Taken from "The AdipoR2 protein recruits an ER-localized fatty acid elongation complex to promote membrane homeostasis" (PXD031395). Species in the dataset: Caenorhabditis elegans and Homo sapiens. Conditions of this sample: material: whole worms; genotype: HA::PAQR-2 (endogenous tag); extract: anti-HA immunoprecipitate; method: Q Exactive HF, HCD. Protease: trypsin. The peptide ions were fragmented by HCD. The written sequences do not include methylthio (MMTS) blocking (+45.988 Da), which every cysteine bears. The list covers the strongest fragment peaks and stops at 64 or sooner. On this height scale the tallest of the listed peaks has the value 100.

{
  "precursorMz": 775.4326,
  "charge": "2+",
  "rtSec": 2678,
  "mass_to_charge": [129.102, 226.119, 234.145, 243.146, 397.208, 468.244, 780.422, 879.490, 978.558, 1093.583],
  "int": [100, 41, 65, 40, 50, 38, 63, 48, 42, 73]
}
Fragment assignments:
129.102  y1-H2O+
234.145  y2+
243.146  int. NK
397.208  y3+
468.244  y4+
780.422  y7+
879.490  y8+
978.558  y9+
1093.583  y10+
Assignment: ITNKDVVAQLAYSK
Confidence: 99%
Runners-up: none
Calculated monoisotopic mass: 1548.8512 Da
Explained intensity: 93%
From protein: Large ribosomal subunit protein uL18 (rpl-5, P49405)
Precursor neutral mass: 1548.851 Da